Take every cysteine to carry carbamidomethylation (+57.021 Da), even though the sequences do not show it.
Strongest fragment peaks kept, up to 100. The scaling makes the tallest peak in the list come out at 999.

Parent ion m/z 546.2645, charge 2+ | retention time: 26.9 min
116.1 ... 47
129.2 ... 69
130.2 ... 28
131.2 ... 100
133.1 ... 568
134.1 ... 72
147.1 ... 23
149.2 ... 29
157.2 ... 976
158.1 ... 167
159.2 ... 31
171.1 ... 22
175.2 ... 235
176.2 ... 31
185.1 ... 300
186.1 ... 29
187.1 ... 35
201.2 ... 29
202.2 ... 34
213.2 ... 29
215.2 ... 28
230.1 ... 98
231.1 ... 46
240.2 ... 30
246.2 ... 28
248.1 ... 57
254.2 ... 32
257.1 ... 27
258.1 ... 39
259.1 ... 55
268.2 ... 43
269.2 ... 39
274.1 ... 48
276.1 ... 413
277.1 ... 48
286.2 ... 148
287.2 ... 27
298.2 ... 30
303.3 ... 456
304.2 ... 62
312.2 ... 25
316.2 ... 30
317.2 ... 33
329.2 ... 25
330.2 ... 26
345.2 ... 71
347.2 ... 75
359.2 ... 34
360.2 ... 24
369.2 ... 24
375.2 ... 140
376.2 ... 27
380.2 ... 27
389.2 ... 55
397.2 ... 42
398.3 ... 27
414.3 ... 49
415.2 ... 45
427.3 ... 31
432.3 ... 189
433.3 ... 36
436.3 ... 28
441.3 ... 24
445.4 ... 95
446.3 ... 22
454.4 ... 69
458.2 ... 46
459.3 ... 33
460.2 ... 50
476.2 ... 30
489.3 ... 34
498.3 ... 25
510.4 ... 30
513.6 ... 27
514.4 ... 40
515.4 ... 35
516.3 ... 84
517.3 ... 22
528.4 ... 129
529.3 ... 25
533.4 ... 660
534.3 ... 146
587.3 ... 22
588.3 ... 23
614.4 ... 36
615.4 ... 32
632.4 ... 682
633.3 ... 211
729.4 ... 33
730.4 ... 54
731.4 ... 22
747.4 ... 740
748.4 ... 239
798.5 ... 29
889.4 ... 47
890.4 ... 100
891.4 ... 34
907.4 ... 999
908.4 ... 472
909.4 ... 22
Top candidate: ALCDVTEQR, 99%
PTMs: only the fixed ones
Elemental formula: C43H74N14O17S
Precursor error: +6.2 ppm
Backbone bonds with an ion: 7 of 8
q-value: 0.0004
Protein match: Uncharacterized protein (Tb08.5H5.480, Q57UJ2)
Order taken from the database: A1-L2
Identified fragments: 175.2 -> y1, 303.3 -> y2, 432.3 -> y3, 533.4 -> y4, 632.4 -> y5, 747.4 -> y6, 907.4 -> y7, 185.1 -> b2, 345.2 -> b3, 460.2 -> b4, 286.2 -> y2-NH3, 414.3 -> y3-H2O, 516.3 -> y4-NH3, 614.4 -> y5-H2O, 729.4 -> y6-H2O, 730.4 -> y6-NH3, 890.4 -> y7-NH3, 445.4 -> y7-H2O++, 157.2 -> a2, 433.3 -> y3 isotope, 517.3 -> y4-NH3 isotope, 534.3 -> y4 isotope, 633.3 -> y5 isotope, 731.4 -> y6-NH3 isotope, 748.4 -> y6 isotope, 891.4 -> y7-NH3 isotope, 908.4 -> y7 isotope

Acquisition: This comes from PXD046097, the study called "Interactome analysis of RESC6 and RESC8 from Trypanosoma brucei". The sample analysed here came from Trypanosoma brucei. Protein digestion was performed with trypsin. Fragmentation: HCD; instrument: Orbitrap Fusion Lumos. MS2 resolution: low (0.5 m/z tolerance).